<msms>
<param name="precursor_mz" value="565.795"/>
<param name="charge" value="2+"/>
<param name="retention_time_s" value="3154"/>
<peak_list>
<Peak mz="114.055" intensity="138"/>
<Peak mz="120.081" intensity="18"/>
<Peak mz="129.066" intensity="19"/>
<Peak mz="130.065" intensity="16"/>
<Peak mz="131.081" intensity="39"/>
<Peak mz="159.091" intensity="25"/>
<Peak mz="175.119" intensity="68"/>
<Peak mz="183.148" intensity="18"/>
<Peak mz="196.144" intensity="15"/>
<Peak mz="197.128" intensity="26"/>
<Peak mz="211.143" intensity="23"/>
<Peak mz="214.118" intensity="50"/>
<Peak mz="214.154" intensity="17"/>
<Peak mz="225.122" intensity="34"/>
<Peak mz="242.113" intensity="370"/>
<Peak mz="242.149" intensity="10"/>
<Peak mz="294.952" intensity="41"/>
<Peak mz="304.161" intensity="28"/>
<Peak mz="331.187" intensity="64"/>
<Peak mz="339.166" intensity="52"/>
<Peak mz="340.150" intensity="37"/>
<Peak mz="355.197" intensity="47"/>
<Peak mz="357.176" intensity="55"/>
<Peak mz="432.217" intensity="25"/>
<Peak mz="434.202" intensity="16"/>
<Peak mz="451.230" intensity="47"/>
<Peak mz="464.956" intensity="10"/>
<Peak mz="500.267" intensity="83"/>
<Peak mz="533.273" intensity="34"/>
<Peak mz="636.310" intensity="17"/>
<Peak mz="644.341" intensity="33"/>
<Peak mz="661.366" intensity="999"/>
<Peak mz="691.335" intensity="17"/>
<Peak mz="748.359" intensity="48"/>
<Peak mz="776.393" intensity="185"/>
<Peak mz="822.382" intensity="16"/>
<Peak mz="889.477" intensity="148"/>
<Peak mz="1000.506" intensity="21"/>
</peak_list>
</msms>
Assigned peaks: y1 175.119, y2 304.161, y3 451.230, y5 661.366, y5²⁺ 331.187, y6 776.393, y7 889.477, b1 114.055, b2 242.113, b3 355.197, y3-NH3 434.202, y5-NH3 644.341, y8-NH3 1000.506, y8-H2O²⁺ 500.267, a2 214.118, int. PL-CO 183.148, int. PL 211.143, int. QL-CO 214.154, int. QL 242.149, int. QLD 357.176, imm(F) 120.081
Rank 1: [Acetyl]-AQLDPLFER
Chance of being right: 99%
Alternatives: n/a
Modifications: acetylation on the N-terminus | Calculated monoisotopic mass: 1129.5768 Da | Backbone bonds with an ion: 7 of 8 | Protein: Coiled-coil domain-containing protein 107 (CCDC107, Q8WV48) | Location: 129-137 | Neutral mass: 1129.575 Da | Residues whose order the peaks leave open: P5-L6

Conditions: Sample species: Homo sapiens. Fragmented by HCD.